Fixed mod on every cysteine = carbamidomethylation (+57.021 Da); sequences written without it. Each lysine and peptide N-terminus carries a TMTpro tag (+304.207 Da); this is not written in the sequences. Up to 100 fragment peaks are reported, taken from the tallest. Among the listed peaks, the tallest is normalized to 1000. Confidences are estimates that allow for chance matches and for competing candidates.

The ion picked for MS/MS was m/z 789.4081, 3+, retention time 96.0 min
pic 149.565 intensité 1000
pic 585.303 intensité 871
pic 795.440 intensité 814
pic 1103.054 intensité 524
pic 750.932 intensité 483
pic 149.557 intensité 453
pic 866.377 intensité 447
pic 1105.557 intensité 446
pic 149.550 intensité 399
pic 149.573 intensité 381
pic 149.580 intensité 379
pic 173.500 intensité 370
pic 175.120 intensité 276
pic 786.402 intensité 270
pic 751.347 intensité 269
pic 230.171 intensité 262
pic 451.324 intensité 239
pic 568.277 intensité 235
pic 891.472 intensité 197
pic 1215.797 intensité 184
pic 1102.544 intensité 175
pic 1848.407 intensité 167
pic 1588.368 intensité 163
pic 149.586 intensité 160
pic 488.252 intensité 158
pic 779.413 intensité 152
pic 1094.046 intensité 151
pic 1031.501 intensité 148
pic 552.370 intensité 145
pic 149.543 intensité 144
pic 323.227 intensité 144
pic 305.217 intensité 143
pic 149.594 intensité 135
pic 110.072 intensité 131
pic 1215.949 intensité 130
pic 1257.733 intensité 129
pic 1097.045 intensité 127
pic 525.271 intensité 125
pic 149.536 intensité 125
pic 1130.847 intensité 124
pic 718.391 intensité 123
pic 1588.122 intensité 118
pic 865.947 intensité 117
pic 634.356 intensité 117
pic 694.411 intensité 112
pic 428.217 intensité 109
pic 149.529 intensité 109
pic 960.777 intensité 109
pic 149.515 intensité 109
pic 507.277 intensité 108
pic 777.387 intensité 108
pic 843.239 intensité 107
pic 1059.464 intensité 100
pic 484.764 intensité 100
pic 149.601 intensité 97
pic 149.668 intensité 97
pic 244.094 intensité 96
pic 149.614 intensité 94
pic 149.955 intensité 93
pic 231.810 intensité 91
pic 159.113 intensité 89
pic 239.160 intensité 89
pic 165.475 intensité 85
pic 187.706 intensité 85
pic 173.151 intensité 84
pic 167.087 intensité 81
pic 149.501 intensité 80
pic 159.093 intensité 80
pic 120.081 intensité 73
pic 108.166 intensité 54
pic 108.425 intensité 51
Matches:
1. SDEDDWSKPLPPSER: 99%
Modifications: only the fixed ones; Monoisotopic mass: 2365.2047 Da; Error: -0.9 ppm; Matched intensity: 31%; Observed mass: 2365.202 Da; Stretches of unproven order: S1-D2, E3-D4, W6-K8, P9-L10, P12-E14
Explained peaks:
| m/z | ion |
|---|---|
| 159.093 | immonium W |
| 175.120 | y1 |
| 305.217 | whole tag |
| 488.252 | y4 |
| 507.277 | b2 |
| 568.277 | y5-NH3 |
| 585.303 | y5 |
| 750.932 | y10(2+) |
| 751.347 | b4 |
| 777.387 | b8-H2O(2+) |
| 786.402 | b8(2+) |
| 795.440 | y7 |
| 866.377 | b5 |
| 891.472 | b10(2+) |

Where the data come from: Derived from Mus musculus. The peptides result from digestion with trypsin. The instrument was Orbitrap Fusion, and the fragmentation method was HCD.